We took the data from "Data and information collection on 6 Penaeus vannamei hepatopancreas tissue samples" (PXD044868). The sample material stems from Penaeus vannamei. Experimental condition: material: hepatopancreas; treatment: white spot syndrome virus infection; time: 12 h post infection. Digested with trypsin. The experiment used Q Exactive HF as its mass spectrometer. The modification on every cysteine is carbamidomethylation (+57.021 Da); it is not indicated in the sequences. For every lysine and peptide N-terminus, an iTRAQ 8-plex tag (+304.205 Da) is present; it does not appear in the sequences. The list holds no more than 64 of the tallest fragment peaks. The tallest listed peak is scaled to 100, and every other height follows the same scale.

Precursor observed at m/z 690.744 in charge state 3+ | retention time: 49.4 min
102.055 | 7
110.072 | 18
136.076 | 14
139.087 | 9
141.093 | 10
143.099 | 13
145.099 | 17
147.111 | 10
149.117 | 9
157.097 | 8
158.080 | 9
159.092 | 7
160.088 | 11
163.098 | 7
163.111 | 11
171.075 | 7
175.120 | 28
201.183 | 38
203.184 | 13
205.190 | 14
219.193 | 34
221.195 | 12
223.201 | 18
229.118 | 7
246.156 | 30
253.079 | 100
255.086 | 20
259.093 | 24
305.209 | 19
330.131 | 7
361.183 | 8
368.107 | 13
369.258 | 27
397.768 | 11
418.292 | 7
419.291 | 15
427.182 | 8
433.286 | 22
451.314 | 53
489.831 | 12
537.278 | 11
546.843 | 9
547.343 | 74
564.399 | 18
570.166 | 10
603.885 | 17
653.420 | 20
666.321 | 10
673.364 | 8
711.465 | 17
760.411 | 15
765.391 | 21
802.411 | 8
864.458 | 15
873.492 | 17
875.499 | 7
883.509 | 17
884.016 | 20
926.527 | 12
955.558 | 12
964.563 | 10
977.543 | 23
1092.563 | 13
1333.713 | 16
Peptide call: KGALDIVVENTFR
Posterior probability: 99%
Monoisotopic mass: 2069.2094 Da | Explained intensity: 30% | Backbone bonds with an ion: 10 of 12 | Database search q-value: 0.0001 | Precursor neutral mass: 2069.210 Da | Peptide ends: one end was not made by the enzyme | Order not shown by the fragments: N10-F12
Assigned peaks: 175.120 y1, 537.278 y4, 666.321 y5, 765.391 y6, 864.458 y7, 977.543 y8, 1092.563 y9, 1333.713 y12, 369.258 b1 2+, 397.768 b2 2+, 433.286 b3 2+, 489.831 b4 2+, 547.343 b5 2+, 603.885 b6 2+, 653.420 b7 2+, 102.055 imm(E)